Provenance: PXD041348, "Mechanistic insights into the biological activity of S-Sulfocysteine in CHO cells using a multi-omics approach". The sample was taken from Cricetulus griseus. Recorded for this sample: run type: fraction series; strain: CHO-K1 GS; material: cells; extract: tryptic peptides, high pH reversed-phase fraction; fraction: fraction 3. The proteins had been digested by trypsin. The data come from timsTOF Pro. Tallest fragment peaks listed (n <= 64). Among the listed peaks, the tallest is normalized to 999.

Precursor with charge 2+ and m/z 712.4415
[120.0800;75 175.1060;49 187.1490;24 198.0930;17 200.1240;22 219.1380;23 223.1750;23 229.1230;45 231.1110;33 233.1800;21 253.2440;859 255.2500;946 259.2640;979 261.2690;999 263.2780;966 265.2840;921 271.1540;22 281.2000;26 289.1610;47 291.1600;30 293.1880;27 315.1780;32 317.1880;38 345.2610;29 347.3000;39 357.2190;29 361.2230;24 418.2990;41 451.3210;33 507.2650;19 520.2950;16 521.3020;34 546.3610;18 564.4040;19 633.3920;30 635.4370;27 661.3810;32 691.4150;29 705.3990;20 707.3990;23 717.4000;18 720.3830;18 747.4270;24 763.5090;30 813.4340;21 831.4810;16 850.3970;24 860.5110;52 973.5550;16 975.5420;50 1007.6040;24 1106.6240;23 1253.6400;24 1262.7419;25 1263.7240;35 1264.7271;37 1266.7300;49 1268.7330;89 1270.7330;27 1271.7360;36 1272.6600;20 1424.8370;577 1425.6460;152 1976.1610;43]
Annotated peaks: {"b1": 418.2990, "y1": 451.3210, "b2": 546.3610, "y2": 564.4040, "a3": 633.3920, "y3": 635.4370, "b3": 661.3810, "y4": 763.5090, "y5-H2O": 860.5110, "b6": 973.5550}
Best hit: [+304.2071]-LQDQALK[+304.2071]
Certainty: fairly high, 90%
Molecular formula: C51[13C]14H112N12[15N]4O18 | Precursor error: -0.5 ppm | Explained intensity: 4% | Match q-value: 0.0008 | Measured neutral mass: 1422.868 Da